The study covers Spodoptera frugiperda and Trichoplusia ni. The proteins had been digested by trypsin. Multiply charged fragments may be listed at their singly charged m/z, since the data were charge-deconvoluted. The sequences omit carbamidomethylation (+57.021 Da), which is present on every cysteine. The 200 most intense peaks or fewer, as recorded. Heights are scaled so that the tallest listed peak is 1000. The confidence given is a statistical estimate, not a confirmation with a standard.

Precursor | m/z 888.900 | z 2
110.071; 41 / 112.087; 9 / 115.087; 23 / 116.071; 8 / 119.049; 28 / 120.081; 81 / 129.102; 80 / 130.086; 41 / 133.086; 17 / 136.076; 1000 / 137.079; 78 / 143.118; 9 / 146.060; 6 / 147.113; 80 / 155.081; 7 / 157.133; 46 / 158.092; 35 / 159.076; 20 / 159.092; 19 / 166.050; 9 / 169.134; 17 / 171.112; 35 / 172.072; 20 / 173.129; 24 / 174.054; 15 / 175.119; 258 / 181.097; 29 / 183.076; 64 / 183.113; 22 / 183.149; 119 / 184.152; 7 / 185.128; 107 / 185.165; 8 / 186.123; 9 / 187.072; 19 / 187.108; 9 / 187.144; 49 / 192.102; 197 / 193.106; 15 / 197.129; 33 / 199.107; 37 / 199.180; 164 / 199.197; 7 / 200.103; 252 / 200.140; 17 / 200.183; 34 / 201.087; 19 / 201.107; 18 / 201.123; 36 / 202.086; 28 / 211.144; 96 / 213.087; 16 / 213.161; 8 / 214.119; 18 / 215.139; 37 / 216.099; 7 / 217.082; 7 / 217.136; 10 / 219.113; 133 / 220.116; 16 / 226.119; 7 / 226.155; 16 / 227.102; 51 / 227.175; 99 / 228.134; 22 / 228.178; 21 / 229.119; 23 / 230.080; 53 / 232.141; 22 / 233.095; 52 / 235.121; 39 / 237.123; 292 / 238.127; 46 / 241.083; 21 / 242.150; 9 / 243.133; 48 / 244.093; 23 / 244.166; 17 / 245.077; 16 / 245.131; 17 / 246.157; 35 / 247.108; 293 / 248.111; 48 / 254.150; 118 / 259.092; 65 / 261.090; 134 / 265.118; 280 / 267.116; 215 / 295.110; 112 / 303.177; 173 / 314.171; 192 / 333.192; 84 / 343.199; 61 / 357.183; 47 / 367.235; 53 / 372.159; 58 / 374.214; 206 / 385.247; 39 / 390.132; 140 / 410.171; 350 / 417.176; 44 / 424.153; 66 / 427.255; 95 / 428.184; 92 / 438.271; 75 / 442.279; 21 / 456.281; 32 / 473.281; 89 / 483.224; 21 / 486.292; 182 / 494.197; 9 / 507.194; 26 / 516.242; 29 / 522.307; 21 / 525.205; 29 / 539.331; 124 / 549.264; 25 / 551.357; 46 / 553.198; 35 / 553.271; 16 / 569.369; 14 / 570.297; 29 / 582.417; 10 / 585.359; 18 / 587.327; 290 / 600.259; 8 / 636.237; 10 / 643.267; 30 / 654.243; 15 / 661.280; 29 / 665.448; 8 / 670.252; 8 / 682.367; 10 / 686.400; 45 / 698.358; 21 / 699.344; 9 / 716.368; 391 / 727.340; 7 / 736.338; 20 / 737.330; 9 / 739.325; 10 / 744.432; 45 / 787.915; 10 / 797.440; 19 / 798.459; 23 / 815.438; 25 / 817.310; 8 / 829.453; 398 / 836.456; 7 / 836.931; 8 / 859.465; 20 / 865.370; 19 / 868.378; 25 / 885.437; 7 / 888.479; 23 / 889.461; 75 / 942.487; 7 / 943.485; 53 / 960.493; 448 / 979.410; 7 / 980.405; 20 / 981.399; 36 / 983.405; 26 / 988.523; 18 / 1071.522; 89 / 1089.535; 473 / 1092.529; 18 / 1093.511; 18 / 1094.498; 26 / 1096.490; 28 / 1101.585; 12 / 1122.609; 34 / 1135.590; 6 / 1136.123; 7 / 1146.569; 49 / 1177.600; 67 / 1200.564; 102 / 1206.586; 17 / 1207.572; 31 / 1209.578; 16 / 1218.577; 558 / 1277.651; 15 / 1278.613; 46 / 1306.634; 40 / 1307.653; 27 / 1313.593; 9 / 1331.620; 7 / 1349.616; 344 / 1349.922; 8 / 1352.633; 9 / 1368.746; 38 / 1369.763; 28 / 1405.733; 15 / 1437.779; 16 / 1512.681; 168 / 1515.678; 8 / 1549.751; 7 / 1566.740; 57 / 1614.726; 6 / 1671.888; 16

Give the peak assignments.
112.087 R-NH3 immonium
136.076 Y immonium
137.079 Y immonium 13C
143.118 internal-VA-CO
158.092 y1-NH3+
171.112 internal-VA
175.119 y1+
186.123 internal-NV-CO
200.103 internal-AGA
214.119 internal-NV
215.139 internal-LE-CO
216.099 internal-EN-CO
217.136 internal-ML-CO
228.134 internal-VAG
233.095 internal-ME-CO
237.123 a2+
238.127 a2+ 13C
241.083 internal-EE-H2O
243.133 internal-LE
244.093 internal-EN
245.131 internal-ML
246.157 y2+
247.108 b2-H2O+
248.111 b2-H2O+ 13C
259.092 internal-EE
261.090 internal-ME
265.118 b2+
267.116 internal-YM-CO
295.110 internal-YM
303.177 y3+
374.214 y4+
390.132 internal-MEE
410.171 b3-H2O+
424.153 internal-YME
428.184 b3+
473.281 y5+
525.205 internal-TYME
553.198 internal-YMEE
570.297 y6-NH3+
587.327 y6+
670.252 b5-H2O+
698.358 y7-H2O+
699.344 y7-NH3+
716.368 y7+
817.310 b6+
829.453 y8+
942.487 y9-H2O+
960.493 y9+
1071.522 y10-H2O+
1089.535 y10+
1200.564 y11-H2O+
1218.577 y11+
1331.620 y12-H2O+
1349.616 y12+
1512.681 y13+

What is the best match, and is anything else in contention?
YTYMEEMLENVAGAR
Estimated probability: 99%

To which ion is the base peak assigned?
m/z 136.076 corresponds to Y immonium, i.e. the immonium ion of tyrosine.

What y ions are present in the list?
y1, y2, y3, y4, y5, y6, y7, y8, y9, y10, y11, y12 and y13.